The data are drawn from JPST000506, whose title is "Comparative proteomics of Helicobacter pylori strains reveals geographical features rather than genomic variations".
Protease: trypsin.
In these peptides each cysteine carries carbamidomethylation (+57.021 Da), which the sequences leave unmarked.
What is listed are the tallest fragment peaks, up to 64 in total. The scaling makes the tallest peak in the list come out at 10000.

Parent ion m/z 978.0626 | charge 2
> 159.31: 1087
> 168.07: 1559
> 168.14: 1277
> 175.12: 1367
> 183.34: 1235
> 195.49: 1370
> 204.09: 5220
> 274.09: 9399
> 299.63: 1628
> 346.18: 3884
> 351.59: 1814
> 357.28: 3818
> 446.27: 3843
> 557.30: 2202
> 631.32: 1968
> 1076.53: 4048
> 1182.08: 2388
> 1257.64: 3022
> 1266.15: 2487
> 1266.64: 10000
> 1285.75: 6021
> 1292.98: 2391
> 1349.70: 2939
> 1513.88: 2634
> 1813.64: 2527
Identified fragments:
m/z 1266.64: b(12)-NH3
m/z 1285.75: y(12)
m/z 446.27: y(4)
m/z 1513.88: y(14)
m/z 557.30: b(5)
m/z 175.12: y(1)
ID: AKLEDLSDNIAILIGTLR, probable, 90%
Modifications: none | Formula: C86H151N23O28 | Monoisotopic mass: 1954.1099 Da | Error: +0.4 ppm | Bonds covered: 5 of 17 | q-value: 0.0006 | Protein match: Apolipoprotein N-acyltransferase (lnt, O24982)